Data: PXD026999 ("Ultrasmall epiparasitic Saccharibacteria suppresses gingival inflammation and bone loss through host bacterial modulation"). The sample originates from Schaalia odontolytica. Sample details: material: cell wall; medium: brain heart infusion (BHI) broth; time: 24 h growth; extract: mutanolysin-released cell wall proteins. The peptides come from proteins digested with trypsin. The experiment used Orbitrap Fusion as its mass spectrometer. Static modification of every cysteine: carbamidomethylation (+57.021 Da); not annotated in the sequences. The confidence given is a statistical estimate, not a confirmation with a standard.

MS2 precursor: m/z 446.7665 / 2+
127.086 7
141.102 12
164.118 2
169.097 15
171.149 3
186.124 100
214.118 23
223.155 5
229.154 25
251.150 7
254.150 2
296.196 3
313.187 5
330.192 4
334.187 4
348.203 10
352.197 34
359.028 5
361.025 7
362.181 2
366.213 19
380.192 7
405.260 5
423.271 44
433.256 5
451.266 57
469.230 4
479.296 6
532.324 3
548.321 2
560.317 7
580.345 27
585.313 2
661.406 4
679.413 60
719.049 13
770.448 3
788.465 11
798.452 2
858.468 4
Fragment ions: a2 at 186.124, b2 at 214.118, internal LH-CO at 223.155, y2 at 229.154, internal LH at 251.150, b3 at 313.187, internal TLH-H2O at 334.187, y3-H2O at 348.203, internal TLH at 352.197, y3 at 366.213, internal VTLH at 451.266, y4 at 479.296, y5 at 580.345, y6-H2O at 661.406, y6 at 679.413
Candidate: NVVTLHPL 0.99
Chemical formula: C41H69N11O11; Mass error: +0.7 ppm; Matched intensity: 69%; Backbone bonds with an ion: 5 of 7; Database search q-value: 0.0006; Neutral mass: 891.518 Da; Order not shown by the fragments: N1-V2, P7-L8